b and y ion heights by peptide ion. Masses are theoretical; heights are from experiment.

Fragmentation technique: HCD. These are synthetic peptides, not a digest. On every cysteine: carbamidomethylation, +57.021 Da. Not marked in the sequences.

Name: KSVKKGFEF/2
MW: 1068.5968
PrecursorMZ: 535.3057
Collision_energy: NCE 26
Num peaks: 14
166.086 8 y1
295.129 6 y2
315.203 6 b3
443.298 6 b4
452.766 100 b8(2+)
471.258 41 y8(2+)
571.393 8 b5
627.314 13 y5
628.414 4 b6
755.409 19 y6
775.482 12 b7
854.477 27 y7
904.525 7 b8
941.509 93 y8

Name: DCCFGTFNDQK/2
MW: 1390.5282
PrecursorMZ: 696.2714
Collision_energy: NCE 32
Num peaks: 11
147.113 9 y1
275.171 27 y2
276.065 59 b2
390.198 17 y3
436.096 33 b3
504.241 28 y4
651.310 34 y5
752.357 21 y6
809.379 100 y7
956.447 65 y8
1116.478 39 y9

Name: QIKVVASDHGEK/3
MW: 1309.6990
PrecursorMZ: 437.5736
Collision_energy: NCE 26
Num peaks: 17
147.113 50 y1
235.622 62 y4(2+)
242.150 12 b2
333.177 50 y3
336.651 50 y6(2+)
372.170 62 y7(2+)
421.704 62 y8(2+)
469.313 12 b4
470.236 75 y4
471.238 50 y9(2+)
535.285 100 y10(2+)
582.804 50 b11(2+)
585.263 25 y5
591.828 25 y11(2+)
672.295 100 y6
743.332 88 y7
842.400 25 y8

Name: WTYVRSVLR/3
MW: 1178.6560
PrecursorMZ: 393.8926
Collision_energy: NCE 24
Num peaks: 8
175.119 3 y1
288.134 2 b2
288.203 2 y2
315.706 3 y5(2+)
365.240 9 y6(2+)
446.772 40 y7(2+)
474.303 2 y4
497.296 100 y8(2+)

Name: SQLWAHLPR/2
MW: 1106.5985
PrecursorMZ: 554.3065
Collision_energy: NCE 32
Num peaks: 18
175.119 6 y1
216.098 100 b2
261.661 6 y4(2+)
272.172 35 y2
297.180 5 y5(2+)
329.182 29 b3
385.256 18 y3
390.219 13 y6(2+)
446.761 23 y7(2+)
510.791 2 y8(2+)
515.261 6 b4
522.315 38 y4
586.298 6 b5
593.352 66 y5
723.357 6 b6
779.431 74 y6
836.441 4 b7
892.515 49 y7

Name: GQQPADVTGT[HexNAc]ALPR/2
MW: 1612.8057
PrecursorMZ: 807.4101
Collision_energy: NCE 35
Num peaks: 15
175.119 3 y1
186.087 32 b2
272.172 21 y2
314.146 20 b3
385.256 6 y3
456.293 6 y4
696.331 2 b7
760.420 2 y5
817.441 9 y6
918.489 20 y7
1017.557 21 y8
1132.584 11 y9
1203.622 9 y10
1300.674 100 y11
1428.733 3 y12

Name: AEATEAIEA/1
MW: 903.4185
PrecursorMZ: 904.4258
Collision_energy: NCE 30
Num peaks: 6
201.087 84 b2
272.124 64 b3
373.172 73 b4
502.214 70 b5
573.251 100 b6
686.336 18 b7